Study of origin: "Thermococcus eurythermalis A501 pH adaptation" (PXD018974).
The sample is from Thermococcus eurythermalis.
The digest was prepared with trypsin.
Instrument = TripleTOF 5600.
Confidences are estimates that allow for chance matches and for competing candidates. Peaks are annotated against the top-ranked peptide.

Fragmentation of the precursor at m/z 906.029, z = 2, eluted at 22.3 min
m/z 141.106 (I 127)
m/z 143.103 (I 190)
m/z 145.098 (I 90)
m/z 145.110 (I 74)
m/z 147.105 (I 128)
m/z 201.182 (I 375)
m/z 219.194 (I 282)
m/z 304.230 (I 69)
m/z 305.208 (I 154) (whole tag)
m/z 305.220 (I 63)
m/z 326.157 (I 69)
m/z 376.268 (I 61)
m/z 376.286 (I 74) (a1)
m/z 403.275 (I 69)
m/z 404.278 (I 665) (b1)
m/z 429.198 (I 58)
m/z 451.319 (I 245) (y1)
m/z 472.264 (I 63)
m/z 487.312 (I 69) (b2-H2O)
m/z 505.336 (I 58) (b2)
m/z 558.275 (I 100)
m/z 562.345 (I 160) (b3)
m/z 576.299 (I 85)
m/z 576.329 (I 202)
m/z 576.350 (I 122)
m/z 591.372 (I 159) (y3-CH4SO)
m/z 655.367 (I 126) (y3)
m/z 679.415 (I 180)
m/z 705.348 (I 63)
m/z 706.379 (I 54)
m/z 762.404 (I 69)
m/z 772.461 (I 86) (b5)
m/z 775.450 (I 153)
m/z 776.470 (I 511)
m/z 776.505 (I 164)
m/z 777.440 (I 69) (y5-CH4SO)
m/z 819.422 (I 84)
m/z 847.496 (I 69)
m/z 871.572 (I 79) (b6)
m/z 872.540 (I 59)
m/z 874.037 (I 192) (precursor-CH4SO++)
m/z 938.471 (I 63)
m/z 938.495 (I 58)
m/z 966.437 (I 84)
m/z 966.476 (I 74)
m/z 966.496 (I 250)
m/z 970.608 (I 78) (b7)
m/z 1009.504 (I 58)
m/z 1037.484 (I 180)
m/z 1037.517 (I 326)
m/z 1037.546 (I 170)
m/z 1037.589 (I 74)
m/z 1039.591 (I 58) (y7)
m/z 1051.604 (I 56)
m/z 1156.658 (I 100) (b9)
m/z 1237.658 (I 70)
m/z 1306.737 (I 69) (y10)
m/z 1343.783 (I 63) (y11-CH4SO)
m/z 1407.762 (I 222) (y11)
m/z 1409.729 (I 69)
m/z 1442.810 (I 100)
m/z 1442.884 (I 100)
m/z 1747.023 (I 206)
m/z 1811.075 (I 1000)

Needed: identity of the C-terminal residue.
K (lysine).

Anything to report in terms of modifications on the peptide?
Yes, as follows: an iTRAQ 8-plex tag on the N-terminus, oxidation on M11 and an iTRAQ 8-plex tag on K12.

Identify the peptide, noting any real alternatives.
[+304.2054]-VTGPLVVADGM[+15.9949]K[+304.2054] (very high, 99%)

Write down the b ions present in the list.
b1, b2, b3, b5, b6, b7 and b9.